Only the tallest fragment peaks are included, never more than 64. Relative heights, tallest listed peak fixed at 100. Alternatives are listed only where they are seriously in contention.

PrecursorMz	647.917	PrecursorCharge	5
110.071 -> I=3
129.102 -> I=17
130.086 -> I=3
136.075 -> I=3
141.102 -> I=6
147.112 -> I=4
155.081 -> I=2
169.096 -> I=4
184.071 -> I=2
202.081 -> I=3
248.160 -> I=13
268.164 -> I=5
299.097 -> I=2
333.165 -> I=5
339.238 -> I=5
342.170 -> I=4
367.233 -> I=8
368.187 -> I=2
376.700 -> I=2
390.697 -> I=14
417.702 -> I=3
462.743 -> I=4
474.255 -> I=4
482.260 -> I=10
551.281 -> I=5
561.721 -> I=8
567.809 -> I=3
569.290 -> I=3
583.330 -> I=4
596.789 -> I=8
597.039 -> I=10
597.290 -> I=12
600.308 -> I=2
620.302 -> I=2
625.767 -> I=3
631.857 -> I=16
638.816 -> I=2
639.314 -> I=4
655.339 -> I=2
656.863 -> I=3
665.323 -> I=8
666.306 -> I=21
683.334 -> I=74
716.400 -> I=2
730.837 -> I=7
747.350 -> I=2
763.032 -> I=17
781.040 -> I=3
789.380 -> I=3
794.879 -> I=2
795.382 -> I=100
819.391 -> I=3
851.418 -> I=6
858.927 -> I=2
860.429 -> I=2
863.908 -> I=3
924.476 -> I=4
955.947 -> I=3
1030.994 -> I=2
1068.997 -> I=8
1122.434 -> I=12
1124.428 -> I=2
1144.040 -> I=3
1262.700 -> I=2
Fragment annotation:
- y20+++, 795.382
- b7, 683.334
- b7-NH3, 666.306
- y19+++, 763.032
- y1-H2O, 129.102
- y2, 248.160
- y9, 1122.434
- b5, 482.260
- y9++, 561.721
- b7-H2O, 665.323
- b4, 367.233
- y12++, 730.837
- b9, 851.418
- PA-CO internal, 141.102
- b6-H2O, 551.281
- b3, 268.164
- a4, 339.238
- PA internal, 169.096
- y1, 147.112
- y4, 474.255
- SN internal, 202.081
- y19++, 1144.040
- y10++, 625.767
- b6, 569.290
- y1-NH3, 130.086
- a7, 655.339
- y17++, 1030.994
- b2, 155.081
- y13++, 794.879
- SN-H2O internal, 184.071
- y14++, 858.927
Proposed peptide: PGLVDSNPAPPESQEKKPLKPC[+57.0215]C[+57.0215]AC[+57.0215]PETK via the M+1 peak (very likely, 90%)
Elemental formula: C137H224N38O46S3; Matched intensity: 72%; Protein match: Cytochrome c oxidase copper chaperone (COX17, Q14061); Residues: 2-30; Organism: Homo sapiens; Neutral mass: 3234.549 Da (M+1 peak); Order not fixed by the main ion series: P1-G2, P8-A9, P11-E12, S13-E15, P18-L19, P21-C25, P26-E27

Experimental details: The origin of the sample is Homo sapiens. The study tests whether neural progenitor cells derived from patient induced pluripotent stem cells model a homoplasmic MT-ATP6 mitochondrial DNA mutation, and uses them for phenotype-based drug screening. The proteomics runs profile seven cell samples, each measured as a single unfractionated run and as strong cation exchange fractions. Conditions of this sample: method: strong cation exchange fractionation; extract: strong cation exchange peptide fraction; fraction: SCX fraction X. Cleaved with trypsin. Fragmentation technique: HCD.